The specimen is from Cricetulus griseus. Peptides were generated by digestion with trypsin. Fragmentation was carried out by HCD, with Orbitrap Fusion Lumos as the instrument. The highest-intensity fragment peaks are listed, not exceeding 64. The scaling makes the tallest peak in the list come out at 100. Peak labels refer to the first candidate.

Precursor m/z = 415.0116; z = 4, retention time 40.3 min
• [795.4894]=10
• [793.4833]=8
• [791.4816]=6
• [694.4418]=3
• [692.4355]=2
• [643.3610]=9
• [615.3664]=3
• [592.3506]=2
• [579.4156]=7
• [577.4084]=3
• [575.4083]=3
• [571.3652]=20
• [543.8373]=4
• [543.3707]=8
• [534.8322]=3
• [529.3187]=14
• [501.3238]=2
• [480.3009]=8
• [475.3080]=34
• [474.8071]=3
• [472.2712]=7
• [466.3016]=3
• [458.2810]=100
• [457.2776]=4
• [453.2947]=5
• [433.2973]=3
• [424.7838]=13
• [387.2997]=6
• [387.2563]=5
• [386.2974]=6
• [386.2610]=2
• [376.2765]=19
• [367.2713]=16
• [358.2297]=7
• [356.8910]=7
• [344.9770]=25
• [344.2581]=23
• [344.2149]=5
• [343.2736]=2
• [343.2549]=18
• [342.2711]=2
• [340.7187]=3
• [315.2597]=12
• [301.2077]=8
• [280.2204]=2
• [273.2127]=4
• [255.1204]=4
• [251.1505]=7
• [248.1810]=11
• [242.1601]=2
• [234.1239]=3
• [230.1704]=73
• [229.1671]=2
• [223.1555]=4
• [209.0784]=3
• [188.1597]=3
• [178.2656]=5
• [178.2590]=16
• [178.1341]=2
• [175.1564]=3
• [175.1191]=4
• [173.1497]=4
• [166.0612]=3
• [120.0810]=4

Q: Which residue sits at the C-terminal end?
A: The residue is lysine (K).

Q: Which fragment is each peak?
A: LH-CO internal = 223.1555, cleaved tag = 230.1704, LH internal = 251.1505, a1 = 315.2597, b1 = 343.2549, y2²⁺ = 367.2713, y1 = 376.2765, y3²⁺ = 424.7838, b2 = 458.2810, y4-H2O²⁺ = 466.3016, y4²⁺ = 475.3080, y5-H2O²⁺ = 534.8322, a3 = 543.3707, y5²⁺ = 543.8373, b3 = 571.3652

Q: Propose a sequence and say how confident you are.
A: (+229.16)-IDLHTDK(+229.16)K(+229.16), 0.99

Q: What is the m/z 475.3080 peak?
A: The peak at m/z 475.3080 is y4²⁺: the last 4 residues (TDKK), charge 2+.

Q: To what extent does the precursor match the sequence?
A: Compared with the calculated m/z (415.0117), the error amounts to -0.4 ppm.